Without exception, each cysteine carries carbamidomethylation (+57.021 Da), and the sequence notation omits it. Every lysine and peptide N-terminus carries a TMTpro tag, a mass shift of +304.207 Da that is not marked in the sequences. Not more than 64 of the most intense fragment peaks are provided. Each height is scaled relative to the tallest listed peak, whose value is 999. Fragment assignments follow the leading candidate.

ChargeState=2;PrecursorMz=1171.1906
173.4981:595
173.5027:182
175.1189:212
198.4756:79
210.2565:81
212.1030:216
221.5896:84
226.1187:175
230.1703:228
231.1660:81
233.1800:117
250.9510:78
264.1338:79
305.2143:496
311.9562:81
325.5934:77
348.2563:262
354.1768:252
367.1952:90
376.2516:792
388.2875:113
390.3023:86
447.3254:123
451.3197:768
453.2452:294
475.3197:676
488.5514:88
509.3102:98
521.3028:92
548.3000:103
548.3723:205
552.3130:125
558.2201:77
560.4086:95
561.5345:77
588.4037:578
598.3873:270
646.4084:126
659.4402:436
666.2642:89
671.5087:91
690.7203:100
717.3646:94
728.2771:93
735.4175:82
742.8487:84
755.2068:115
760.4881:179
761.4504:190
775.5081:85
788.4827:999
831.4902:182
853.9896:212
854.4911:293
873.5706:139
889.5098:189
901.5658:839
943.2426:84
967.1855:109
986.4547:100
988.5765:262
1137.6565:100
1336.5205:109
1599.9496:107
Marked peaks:
226.1187 → internal PQ
305.2143 → whole tag
348.2563 → a(1)
354.1768 → internal PQQ
376.2516 → b(1)
447.3254 → a(2)
451.3197 → y(1)
453.2452 → internal PQQV
475.3197 → b(2)
552.3130 → internal PQQVV
560.4086 → a(3)
588.4037 → b(3)
598.3873 → y(2)
659.4402 → b(4)
760.4881 → a(5)
761.4504 → y(3)
788.4827 → b(5)
873.5706 → a(6)
889.5098 → y(4)
901.5658 → b(6)
988.5765 → y(5)
Call: AVLAELPQQVVQYFK
Match confidence: almost certain
Next best: -
Elemental formula: C98[13C]14H179N21[15N]4O28
Theoretical neutral mass: 2340.3702 Da
Matched intensity: 60%
Cleavages seen: 11 of 14
Protein's organism: Rattus norvegicus
Measured neutral mass: 2340.367 Da

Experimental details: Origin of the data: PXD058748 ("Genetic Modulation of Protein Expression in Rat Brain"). The sample is from Rattus norvegicus. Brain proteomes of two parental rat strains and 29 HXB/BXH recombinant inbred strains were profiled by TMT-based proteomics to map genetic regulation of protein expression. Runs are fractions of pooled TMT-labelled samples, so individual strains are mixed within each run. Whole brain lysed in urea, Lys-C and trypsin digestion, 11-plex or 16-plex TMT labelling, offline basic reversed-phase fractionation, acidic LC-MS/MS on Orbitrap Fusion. Sample details: material: whole brain. Digestion was done with trypsin. The instrument in this experiment was Orbitrap Fusion; ions were fragmented by HCD.